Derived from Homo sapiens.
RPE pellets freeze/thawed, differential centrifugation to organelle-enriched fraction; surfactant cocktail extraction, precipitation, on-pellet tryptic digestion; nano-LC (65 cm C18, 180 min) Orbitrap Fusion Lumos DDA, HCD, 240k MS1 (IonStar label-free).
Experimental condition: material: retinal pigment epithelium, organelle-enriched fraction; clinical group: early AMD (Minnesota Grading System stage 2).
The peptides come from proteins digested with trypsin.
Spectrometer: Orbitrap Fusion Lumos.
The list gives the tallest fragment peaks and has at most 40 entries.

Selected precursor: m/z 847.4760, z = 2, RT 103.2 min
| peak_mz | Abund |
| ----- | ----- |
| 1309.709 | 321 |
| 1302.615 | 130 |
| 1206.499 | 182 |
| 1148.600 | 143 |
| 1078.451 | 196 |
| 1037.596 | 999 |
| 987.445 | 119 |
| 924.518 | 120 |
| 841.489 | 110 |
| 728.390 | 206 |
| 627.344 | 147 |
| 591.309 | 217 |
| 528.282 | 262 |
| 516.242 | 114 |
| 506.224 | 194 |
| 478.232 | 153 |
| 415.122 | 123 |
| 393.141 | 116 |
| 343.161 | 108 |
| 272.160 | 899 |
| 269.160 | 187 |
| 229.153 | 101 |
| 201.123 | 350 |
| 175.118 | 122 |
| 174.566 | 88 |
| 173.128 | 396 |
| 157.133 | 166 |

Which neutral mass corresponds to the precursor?
It comes to 1692.937 Da, via (m/z − 1.00728) × 2.

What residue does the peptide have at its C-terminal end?
L/I, leucine or isoleucine.

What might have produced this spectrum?
SIAIGSQPVLTVGTTHI
Conf.: 0.99

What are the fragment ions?
173.13: a2, 201.12: b2, 269.16: y2, 272.16: b3, 528.28: y5, 627.34: y6, 728.39: y7, 1037.60: y10, 1309.71: y13

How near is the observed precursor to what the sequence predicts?
The mass error is -2.1 ppm, as the calculated m/z is 847.4778.

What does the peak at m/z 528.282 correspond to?
The ion y5 accounts for m/z 528.282: the last 5 residues (GTTHI), charge 1+.

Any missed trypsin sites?
Missed cleavages: none.